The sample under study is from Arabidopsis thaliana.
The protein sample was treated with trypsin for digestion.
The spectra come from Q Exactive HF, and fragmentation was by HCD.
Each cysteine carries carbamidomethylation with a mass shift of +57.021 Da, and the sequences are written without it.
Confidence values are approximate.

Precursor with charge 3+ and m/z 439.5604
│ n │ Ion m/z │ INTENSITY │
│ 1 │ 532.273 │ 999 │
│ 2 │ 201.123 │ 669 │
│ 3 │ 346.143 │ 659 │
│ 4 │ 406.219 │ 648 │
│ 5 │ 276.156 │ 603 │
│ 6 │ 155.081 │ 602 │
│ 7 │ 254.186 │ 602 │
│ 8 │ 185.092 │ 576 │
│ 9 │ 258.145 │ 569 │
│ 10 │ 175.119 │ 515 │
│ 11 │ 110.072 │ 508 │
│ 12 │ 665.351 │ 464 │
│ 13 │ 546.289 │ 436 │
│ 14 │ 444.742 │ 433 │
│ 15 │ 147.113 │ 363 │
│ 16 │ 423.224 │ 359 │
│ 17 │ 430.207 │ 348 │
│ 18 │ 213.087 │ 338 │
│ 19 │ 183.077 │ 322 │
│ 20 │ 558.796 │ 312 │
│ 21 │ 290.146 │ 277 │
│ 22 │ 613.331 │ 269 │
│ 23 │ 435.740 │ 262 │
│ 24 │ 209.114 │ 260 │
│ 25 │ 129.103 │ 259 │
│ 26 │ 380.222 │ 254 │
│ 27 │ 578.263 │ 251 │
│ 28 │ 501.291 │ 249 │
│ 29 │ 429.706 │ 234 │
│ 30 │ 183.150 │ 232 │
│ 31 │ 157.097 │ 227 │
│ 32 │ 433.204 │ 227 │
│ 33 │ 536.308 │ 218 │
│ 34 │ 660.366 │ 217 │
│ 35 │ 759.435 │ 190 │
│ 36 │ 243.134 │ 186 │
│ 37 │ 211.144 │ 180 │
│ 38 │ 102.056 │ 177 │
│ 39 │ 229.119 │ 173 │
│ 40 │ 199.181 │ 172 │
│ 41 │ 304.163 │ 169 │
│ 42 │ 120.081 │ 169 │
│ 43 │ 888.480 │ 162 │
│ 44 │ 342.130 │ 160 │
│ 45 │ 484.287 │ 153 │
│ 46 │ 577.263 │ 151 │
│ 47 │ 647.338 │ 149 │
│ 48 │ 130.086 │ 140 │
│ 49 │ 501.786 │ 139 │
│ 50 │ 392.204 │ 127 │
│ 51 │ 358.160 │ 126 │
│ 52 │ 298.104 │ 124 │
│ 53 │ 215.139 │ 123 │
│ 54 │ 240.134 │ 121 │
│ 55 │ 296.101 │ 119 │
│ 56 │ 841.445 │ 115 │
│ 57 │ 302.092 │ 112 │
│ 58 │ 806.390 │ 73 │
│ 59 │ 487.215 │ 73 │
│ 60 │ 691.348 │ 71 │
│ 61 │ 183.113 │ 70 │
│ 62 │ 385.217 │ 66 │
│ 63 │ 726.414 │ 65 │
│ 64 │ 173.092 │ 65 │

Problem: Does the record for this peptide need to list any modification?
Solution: None.

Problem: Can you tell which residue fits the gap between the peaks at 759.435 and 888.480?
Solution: The difference is 129.045, which corresponds to glutamate (E), residue mass 129.043.

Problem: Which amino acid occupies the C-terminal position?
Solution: That is lysine (K).

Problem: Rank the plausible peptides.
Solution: EADLEVIRDEK, probability 0.99

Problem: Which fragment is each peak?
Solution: 102.06 a1, 129.10 y1-H2O, 130.09 y1-NH3, 147.11 y1, 173.09 a2, 183.08 b2-H2O, 258.15 y2-H2O, 276.16 y2, 298.10 b3-H2O, 358.16 internal DLE, 380.22 y6^2+, 385.22 internal IRD, 435.74 y7-H2O^2+, 444.74 y7^2+, 484.29 internal VIRD, 501.29 y8^2+, 558.80 y9^2+, 660.37 y5, 759.44 y6, 888.48 y7

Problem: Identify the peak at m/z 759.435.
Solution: m/z: 759.435 | Ion: y6 | Description: the last 6 residues (VIRDEK), charge 1+

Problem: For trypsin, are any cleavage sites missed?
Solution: The peptide has 1, after R8.